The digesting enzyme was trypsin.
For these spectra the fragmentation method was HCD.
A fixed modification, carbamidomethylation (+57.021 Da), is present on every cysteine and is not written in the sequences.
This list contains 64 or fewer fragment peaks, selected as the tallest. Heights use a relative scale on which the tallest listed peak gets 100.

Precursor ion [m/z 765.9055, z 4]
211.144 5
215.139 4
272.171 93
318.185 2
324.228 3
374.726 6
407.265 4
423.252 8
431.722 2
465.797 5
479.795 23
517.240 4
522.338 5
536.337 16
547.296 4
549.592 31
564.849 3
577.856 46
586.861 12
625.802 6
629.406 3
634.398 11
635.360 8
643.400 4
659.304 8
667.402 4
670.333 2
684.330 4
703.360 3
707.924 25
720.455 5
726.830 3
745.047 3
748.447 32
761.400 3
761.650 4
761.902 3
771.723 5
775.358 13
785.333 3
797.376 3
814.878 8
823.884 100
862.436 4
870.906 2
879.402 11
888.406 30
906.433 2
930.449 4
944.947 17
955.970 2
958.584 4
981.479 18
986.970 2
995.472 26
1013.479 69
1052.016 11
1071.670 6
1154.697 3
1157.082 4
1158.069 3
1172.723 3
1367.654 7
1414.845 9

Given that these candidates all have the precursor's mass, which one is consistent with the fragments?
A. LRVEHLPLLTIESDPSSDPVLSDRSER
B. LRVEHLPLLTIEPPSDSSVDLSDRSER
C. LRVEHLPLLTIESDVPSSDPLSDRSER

B, which is LRVEHLPLLTIEPPSDSSVDLSDRSER. b and y ions with a match: 25 for A, 29 for B and 25 for C.

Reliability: confident
Ion assignments: 547.30 [y(4)] | 862.44 [y(7)] | 431.72 [y(7)^2] | 625.80 [y(11)^2] | 726.83 [y(13)^2] | 775.36 [y(14)^2] | 517.24 [y(14)^3] | 823.88 [y(15)^2] | 549.59 [y(15)^3] | 888.41 [y(16)^2] | 944.95 [y(17)^2] | 995.47 [y(18)^2] | 1052.02 [y(19)^2] | 1157.08 [y(21)^2] | 771.72 [y(21)^3] | 635.36 [b(5)] | 318.19 [b(5)^2] | 748.45 [b(6)] | 374.73 [b(6)^2] | 423.25 [b(7)^2] | 958.58 [b(8)] | 479.80 [b(8)^2] | 1071.67 [b(9)] | 536.34 [b(9)^2] | 1172.72 [b(10)] | 586.86 [b(10)^2] | 643.40 [b(11)^2] | 1414.85 [b(12)] | 707.92 [b(12)^2] | 814.88 [y(15)-18^2] | 879.40 [y(16)-18^2] | 1154.70 [b(10)-18] | 577.86 [b(10)-18^2] | 634.40 [b(11)-18^2] | 720.46 [a(6)] | 761.40 [precursor-18^4] | 761.65 [precursor-17^4] | 211.14 [int LP] | 215.14 [int LT] | 324.23 [int LPL] | 667.40 [int PLLTIE] | 761.90 [precursor-17^4 M+1]